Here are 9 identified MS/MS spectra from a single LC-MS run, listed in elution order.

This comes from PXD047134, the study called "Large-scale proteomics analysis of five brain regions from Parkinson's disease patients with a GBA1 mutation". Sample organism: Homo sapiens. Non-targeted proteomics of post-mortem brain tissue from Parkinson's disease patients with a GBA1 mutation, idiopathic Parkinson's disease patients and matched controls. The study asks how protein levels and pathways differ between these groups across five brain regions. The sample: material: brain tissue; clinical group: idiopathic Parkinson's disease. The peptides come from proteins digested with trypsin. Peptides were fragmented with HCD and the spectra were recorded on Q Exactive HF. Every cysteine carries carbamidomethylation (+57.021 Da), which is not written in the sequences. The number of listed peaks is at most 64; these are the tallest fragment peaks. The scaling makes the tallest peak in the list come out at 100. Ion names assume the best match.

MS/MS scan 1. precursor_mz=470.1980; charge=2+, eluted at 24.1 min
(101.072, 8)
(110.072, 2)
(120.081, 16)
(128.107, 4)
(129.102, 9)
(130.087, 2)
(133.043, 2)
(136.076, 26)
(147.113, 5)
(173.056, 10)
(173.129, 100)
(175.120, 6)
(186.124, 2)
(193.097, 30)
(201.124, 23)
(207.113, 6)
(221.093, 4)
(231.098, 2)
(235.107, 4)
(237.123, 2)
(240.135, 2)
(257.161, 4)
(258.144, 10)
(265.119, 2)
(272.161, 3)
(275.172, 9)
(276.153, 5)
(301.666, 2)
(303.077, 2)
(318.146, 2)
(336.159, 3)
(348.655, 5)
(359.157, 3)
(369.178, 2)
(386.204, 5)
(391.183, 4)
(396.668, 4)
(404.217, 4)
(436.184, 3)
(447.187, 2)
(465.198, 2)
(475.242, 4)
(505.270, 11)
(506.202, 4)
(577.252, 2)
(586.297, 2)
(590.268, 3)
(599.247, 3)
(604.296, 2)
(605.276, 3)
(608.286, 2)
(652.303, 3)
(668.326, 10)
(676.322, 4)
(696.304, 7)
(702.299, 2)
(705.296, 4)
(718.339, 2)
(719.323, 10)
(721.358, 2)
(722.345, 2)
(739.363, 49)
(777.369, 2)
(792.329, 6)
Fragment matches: 147.113 y1 +K, 276.153 y2 +E, 436.184 y3 +C, 599.247 y4 +Y, 696.304 y5 +P, 348.655 y5++, 173.056 b2 +DG, 129.102 y1-H2O, 130.087 y1-NH3, 258.144 y2-H2O, 133.043 imm C(cam), 136.076 imm Y
Match: DGAPYCEK [almost certain, 99%]
Probable second peptide in the scan: TVAYTEQK/2 at m/z 470.24, with 201.124 b2, 272.161 b3, 275.172 y2, 404.217 y3, 668.326 y5, 739.363 y6

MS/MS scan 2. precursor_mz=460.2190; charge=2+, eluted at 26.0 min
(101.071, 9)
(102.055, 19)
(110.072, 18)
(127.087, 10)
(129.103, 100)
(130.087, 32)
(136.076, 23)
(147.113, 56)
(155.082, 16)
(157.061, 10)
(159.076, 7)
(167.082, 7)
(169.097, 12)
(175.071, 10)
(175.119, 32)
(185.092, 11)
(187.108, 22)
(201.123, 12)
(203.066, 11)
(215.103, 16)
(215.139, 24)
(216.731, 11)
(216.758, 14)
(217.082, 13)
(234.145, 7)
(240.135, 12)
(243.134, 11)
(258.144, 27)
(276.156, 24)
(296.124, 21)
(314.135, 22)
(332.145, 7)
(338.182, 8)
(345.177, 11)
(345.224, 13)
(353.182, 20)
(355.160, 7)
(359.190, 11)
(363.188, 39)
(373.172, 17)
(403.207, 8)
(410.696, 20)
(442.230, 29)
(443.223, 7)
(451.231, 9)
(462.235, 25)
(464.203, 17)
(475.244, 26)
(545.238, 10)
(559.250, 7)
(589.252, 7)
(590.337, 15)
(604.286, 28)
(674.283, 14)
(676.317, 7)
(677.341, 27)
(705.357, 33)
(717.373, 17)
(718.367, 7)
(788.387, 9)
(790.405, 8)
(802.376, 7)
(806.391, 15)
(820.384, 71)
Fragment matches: 175.119 y1 +R, 338.182 y2 +Y, 475.244 y3 +H, 604.286 y4 +E, 717.373 y5 +I, 359.190 y5++, 203.066 b2 +SD, 175.071 a2, 102.055 imm E, 110.072 imm H, 136.076 imm Y
Match: SDIEHYR [almost certain, 99%]

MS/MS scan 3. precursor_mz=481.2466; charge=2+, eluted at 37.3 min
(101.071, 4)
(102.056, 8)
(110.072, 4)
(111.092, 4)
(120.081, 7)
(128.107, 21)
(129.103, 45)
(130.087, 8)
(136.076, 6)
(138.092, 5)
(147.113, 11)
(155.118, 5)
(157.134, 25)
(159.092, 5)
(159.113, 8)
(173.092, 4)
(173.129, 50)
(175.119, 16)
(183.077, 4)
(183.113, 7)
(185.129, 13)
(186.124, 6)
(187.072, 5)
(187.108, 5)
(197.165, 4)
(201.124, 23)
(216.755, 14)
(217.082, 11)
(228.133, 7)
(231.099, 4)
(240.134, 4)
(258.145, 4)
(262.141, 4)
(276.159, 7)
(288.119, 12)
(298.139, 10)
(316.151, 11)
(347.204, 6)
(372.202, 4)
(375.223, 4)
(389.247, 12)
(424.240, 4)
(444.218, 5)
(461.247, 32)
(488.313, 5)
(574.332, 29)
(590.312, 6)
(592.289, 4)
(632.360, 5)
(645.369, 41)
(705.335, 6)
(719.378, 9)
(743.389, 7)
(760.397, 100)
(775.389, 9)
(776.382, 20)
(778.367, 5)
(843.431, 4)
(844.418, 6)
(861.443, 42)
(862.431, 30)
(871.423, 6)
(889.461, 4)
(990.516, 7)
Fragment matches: 147.113 y1 +K, 276.159 y2 +E, 389.247 y3 +I, 488.313 y4 +V, 775.389 y7 +GDD, 862.431 y8 +S, 187.108 b2 +VS, 129.103 y1-H2O, 130.087 y1-NH3, 258.145 y2-H2O, 844.418 y8-H2O, 159.113 a2, 102.056 imm E
Match: VSGDDVIEK [highly likely, 90%]

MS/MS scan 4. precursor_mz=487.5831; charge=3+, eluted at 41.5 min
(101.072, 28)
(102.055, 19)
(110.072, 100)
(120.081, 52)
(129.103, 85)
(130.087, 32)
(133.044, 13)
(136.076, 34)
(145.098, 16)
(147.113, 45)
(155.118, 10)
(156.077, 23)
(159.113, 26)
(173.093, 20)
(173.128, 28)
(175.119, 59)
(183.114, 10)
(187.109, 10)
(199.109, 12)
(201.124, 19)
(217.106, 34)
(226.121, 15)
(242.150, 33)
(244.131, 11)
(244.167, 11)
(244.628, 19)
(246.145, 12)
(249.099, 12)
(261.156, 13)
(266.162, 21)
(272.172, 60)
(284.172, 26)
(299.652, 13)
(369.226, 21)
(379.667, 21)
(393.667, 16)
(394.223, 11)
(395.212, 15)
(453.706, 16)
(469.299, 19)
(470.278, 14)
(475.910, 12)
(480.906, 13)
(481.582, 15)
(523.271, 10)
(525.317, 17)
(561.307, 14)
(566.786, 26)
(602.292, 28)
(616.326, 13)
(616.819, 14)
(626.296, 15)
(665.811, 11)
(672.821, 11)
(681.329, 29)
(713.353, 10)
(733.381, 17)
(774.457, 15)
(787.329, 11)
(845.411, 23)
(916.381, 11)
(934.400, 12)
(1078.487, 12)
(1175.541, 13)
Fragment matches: 175.119 y1 +R, 244.628 y4++ +PSE, 602.292 y5 +N, 845.411 y7 +DK, 523.271 y9++ +SI, 566.786 y10++ +S, 616.326 b6, 713.353 b7-H2O, 101.072 a1, 481.582 prec-H2O+++, 102.055 imm E
Match: QSLSSIDKNPSER [almost certain, 99%]

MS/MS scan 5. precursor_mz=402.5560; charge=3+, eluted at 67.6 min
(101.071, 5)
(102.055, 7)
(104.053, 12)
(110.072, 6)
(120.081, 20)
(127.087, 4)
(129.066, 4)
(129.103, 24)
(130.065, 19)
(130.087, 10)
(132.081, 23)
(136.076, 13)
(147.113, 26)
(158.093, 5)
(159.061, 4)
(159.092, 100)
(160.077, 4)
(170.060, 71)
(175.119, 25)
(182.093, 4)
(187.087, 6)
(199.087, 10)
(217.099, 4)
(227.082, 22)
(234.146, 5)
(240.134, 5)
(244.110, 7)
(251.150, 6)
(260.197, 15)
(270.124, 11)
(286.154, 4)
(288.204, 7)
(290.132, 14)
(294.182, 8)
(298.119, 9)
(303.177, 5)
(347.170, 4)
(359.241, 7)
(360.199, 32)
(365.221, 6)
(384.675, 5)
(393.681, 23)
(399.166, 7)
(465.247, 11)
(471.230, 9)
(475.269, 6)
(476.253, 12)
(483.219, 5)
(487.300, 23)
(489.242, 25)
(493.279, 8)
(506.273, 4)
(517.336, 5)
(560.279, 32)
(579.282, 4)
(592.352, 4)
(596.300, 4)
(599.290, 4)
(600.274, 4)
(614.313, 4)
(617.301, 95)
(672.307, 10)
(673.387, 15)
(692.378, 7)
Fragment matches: 147.113 y1 +K, 294.182 y2 +F, 365.221 y3 +A, 493.279 y4 +Q, 592.352 y5 +V, 614.313 b5, 129.103 y1-H2O, 130.087 y1-NH3, 475.269 y4-H2O, 476.253 y4-NH3, 240.134 b2-H2O, 483.219 b4-H2O, 596.300 b5-H2O, 102.055 a1, 101.071 imm Q, 120.081 imm F
Match: EKENLVQAFK [highly likely, 90%]

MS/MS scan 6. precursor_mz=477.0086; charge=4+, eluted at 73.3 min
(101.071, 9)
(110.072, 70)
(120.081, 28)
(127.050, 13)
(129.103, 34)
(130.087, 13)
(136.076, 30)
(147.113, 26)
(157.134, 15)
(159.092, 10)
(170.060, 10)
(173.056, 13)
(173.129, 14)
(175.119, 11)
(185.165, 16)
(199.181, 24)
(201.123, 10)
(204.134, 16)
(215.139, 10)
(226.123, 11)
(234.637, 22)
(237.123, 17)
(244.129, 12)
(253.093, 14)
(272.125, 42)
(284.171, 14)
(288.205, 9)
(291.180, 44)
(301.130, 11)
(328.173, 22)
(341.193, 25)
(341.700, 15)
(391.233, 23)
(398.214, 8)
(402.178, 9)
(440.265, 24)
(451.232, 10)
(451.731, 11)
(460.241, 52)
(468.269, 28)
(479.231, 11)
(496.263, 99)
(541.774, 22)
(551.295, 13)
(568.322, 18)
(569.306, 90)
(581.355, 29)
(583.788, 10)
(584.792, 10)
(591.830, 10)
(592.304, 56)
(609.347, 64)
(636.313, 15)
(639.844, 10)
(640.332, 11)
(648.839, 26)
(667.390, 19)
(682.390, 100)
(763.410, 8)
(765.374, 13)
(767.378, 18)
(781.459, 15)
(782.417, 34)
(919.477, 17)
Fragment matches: 147.113 y1 +K, 284.171 y2 +H, 398.214 y3 +N, 568.322 y5 +GL, 667.390 y6 +V, 782.417 y7 +D, 919.477 y8 +H, 460.241 y8++, 541.774 y9++ +Y, 648.839 y11++ +LT, 328.173 b3 +GNR, 496.263 b5 +PA, 609.347 b6 +I, 129.103 y1-H2O, 130.087 y1-NH3, 551.295 y5-NH3, 451.232 y8-H2O++, 451.731 y8-NH3++, 583.788 y10-NH3++, 640.332 y11-NH3++, 468.269 a5, 581.355 a6, 215.139 int(LT), 253.093 int(HD), 272.125 int(DVG), 301.130 int(YH), 402.178 int(TYH), 110.072 imm H, 136.076 imm Y
Match: GNRPAILTYHDVGLNHK [almost certain, 99%]

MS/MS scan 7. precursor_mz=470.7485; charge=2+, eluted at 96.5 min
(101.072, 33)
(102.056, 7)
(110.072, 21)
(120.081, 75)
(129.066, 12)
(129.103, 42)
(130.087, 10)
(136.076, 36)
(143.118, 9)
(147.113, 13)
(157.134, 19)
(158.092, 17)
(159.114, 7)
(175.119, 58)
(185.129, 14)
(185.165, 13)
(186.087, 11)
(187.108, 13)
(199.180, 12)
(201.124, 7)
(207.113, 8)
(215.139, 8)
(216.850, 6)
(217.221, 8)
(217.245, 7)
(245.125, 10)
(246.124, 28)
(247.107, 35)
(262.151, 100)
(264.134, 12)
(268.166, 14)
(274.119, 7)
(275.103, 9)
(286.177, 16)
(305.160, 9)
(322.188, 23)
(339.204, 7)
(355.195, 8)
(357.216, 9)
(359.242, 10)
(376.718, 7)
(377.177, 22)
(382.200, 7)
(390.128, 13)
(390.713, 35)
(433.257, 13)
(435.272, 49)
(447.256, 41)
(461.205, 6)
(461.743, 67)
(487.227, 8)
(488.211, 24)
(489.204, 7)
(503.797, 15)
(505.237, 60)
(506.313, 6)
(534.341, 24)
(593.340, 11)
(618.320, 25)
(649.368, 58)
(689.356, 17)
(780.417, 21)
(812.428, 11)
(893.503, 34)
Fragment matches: 175.119 y1 +R, 322.188 y2 +F, 435.272 y3 +L, 534.341 y4 +V, 649.368 y5 +D, 812.428 y6 +Y, 158.092 y1-NH3, 305.160 y2-NH3, 274.119 b2-H2O, 275.103 b2-NH3, 390.128 b3-NH3, 488.211 b4-H2O, 489.204 b4-NH3, 101.072 a1, 264.134 a2, 461.743 prec-H2O++, 120.081 imm F, 136.076 imm Y
Match: QYDVLFR [almost certain, 99%]
Probable second peptide in the scan: KLMHQAALLGQALQDSR/4 at m/z 470.76, with 262.151 y2, 377.177 y3, 505.237 y4, 618.320 y5, 689.356 y6, 780.417 b7, 893.503 b8

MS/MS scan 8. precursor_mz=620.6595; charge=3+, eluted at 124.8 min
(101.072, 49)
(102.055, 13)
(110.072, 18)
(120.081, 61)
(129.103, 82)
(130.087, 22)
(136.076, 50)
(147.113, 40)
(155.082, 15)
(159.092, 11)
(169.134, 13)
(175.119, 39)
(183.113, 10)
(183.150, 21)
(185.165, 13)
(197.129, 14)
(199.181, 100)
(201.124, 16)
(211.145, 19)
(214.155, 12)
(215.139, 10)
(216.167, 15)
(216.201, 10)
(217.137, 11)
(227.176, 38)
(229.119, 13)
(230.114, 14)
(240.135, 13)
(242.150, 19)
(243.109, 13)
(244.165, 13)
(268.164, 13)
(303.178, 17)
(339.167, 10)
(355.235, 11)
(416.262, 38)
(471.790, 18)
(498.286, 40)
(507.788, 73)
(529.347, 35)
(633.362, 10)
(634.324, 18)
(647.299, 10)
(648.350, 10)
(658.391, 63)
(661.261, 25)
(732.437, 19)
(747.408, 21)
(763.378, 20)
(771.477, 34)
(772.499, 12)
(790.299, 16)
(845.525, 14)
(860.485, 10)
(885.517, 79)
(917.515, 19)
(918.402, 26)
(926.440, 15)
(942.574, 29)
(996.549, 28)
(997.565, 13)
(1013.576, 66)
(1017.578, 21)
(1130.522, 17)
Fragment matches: 147.113 y1 +K, 633.362 y5, 732.437 y6 +V, 845.525 y7 +L, 942.574 y8 +P, 471.790 y8++, 661.261 b5, 790.299 b6 +E, 918.402 b7 +K, 129.103 y1-H2O, 130.087 y1-NH3, 102.055 a1
Match: EMREDEKPLVLEMLK [highly likely, 90%]
Probable second peptide in the scan: LLQNLEILQR/2 at m/z 620.38, with 175.119 y1, 227.176 b2, 303.178 y2, 355.235 b3, 416.262 y3, 529.347 y4, 658.391 y5, 771.477 y6, 885.517 y7, 1013.576 y8

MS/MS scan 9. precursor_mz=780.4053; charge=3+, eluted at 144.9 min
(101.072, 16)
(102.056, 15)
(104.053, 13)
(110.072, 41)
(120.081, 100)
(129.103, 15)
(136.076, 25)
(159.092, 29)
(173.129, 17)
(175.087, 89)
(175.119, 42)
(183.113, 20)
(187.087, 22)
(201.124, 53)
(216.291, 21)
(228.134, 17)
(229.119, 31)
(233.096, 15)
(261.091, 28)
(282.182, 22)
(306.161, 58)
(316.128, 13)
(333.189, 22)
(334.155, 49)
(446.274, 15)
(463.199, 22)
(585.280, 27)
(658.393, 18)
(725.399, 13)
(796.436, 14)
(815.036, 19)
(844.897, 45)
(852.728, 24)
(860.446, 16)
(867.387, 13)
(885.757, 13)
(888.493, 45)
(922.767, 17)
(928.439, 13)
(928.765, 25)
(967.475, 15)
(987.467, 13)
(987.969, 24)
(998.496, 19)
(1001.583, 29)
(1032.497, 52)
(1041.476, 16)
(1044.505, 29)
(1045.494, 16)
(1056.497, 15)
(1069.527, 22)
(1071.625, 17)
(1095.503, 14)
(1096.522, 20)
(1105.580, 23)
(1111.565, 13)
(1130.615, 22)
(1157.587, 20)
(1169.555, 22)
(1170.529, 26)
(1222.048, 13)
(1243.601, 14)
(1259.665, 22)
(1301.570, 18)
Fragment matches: 725.399 y7, 796.436 y8 +A, 998.496 y10 +SD, 1069.527 y11 +A, 1105.580 y21++, 1044.505 b9, 1157.587 b10 +L, 129.103 y1-H2O, 102.056 a1, 110.072 imm H, 136.076 imm Y
Match: EATSHYIIELLASDAGSPSLHK [highly likely, 90%]